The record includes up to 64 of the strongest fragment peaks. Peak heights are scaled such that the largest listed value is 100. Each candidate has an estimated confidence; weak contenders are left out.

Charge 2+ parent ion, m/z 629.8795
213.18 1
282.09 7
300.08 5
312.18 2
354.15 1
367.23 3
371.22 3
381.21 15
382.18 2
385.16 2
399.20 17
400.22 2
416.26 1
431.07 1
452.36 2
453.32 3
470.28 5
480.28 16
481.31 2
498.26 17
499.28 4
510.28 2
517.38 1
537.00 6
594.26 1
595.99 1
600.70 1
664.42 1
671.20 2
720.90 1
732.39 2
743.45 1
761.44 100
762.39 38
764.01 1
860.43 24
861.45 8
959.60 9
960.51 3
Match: VSIVVPFTQLR
Probability: 99%
Modifications: none
Molecular formula: C59H99N15O15
Precursor mass error: -0.0 ppm
Bond coverage: 5 of 10
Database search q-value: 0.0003
Protein: Chorein N-terminal domain-containing protein (TCDM_08064, V5BHK6)
Location: 103-113
Organism: Trypanosoma cruzi
Residues the ladder does not order: V1-S2, P6-T8, Q9-R11
Annotated peaks:
* 282.09 = b_3-18
* 300.08 = b_3
* 371.22 = a_4
* 381.21 = b_4-18
* 399.20 = b_4
* 400.22 = b_4 isotope
* 416.26 = y_3
* 470.28 = a_5
* 480.28 = b_5-18 or y_8^2
* 498.26 = b_5
* 537.00 = y_9^2
* 761.44 = y_6
* 762.39 = y_6 isotope
* 860.43 = y_7
* 861.45 = y_7 isotope
* 959.60 = y_8
* 960.51 = y_8 isotope

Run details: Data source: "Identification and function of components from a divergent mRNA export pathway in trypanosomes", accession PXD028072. The sample material stems from Trypanosoma cruzi Dm28c. Conditions of this sample: strain: Dm28c; treatment: pull-down bait TcSub2. Digestion enzyme: trypsin. The mass spectrometer used for acquisition was LTQ Orbitrap XL ETD. Fragment m/z values are accurate only to about 0.5.